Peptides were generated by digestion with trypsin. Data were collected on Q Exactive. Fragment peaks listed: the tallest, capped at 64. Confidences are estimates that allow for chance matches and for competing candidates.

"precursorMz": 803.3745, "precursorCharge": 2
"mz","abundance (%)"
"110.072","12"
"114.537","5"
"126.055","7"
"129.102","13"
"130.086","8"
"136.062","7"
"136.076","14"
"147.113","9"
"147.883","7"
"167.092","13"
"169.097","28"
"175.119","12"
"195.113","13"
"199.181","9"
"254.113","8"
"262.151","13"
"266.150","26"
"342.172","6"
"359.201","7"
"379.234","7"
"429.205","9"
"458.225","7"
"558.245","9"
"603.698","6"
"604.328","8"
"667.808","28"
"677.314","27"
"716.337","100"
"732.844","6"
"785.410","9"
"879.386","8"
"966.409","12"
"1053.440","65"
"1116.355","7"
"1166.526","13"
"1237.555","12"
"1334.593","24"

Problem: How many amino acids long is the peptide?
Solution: 17 residues in total.

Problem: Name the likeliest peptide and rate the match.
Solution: SSPPALSSSDSGSSPSR
Confidence: 99%

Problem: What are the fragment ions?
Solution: y1 at 175.119, y2 at 262.151, y3 at 359.201, y7 at 677.314, y9 at 879.386, y10 at 966.409, y11 at 1053.440, y12 at 1166.526, y13 at 1237.555, y14 at 1334.593, y14^2 at 667.808, y15^2 at 716.337, y3-NH3 at 342.172, y4-NH3 at 429.205, b3-H2O at 254.113, internal PA at 169.097, internal PP at 195.113, internal PPA at 266.150, internal PPAL at 379.234

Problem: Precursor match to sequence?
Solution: The theoretical m/z is 803.3712, which gives an error of +4.1 ppm.